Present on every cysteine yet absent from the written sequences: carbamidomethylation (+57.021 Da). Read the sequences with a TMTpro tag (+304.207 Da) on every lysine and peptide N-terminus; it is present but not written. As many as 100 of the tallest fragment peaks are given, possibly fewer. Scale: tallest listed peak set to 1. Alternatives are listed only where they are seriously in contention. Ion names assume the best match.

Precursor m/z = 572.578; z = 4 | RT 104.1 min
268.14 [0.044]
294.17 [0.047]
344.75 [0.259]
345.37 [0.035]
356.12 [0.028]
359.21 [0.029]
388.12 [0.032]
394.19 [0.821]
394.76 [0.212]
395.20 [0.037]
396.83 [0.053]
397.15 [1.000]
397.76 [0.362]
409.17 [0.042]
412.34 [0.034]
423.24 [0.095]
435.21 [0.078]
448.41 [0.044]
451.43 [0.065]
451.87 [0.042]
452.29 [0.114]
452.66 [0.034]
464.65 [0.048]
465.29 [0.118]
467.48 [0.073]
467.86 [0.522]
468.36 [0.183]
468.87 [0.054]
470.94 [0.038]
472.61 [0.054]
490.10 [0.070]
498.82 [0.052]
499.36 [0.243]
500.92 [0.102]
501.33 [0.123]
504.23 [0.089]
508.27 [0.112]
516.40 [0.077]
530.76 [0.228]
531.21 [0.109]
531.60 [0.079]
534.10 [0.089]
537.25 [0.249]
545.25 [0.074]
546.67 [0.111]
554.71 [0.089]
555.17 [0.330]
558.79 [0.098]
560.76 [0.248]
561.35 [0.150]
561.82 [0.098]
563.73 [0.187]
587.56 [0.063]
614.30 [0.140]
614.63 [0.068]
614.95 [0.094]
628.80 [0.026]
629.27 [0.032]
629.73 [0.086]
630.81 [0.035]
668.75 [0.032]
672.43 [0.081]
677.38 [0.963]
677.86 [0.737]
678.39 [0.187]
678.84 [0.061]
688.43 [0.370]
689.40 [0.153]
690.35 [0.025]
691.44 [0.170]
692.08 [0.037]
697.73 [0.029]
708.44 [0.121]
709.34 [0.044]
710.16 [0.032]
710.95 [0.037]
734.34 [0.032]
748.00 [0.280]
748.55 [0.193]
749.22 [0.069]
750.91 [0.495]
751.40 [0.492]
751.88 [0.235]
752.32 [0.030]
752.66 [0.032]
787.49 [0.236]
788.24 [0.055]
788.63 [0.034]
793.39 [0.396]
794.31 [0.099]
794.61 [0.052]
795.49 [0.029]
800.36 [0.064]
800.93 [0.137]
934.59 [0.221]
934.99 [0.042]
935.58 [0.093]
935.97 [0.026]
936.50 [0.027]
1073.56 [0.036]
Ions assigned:
  397.15 y6++
  435.21 y3
  467.86 b7++
  504.23 b3
  530.76 y9++
  614.30 b10++
  628.80 y11++
  677.38 y12++
  688.43 b5
  689.40 b5 13C
  691.44 b12++
  748.00 b13++
  750.91 y13++
  787.49 b6
  793.39 y6
  794.31 y6 13C
  800.93 y14++
  934.59 b7
Peptide candidates:
#1 AAGALVFPPVPGLPFNPYR 90%
Modifications: only the fixed ones; Elemental formula: C105[13C]7H168N24[15N]2O25; Share of listed intensity explained: 38%; Cleavages seen: 9 of 18; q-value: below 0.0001; From protein: Rossmann fold nucleotide-binding protein (KY5_5805c, A0A291QHA3); Organism: Streptomyces formicae; Precursor neutral mass: 2286.283 Da; Residues whose order the peaks leave open: A1-G3, A4-L5, P9-V10, P11-G12, P14-N16, P17-R19

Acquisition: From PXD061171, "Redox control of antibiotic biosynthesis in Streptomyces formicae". Sample source (organism): Streptomyces formicae. Experimental condition: material: whole-cell biomass; medium: SFM agar; time: 5 days growth. Digestion was done with trypsin. Fragmentation: CID; instrument: Orbitrap Eclipse. Fragments were measured at unit resolution, so match them within 0.5 m/z.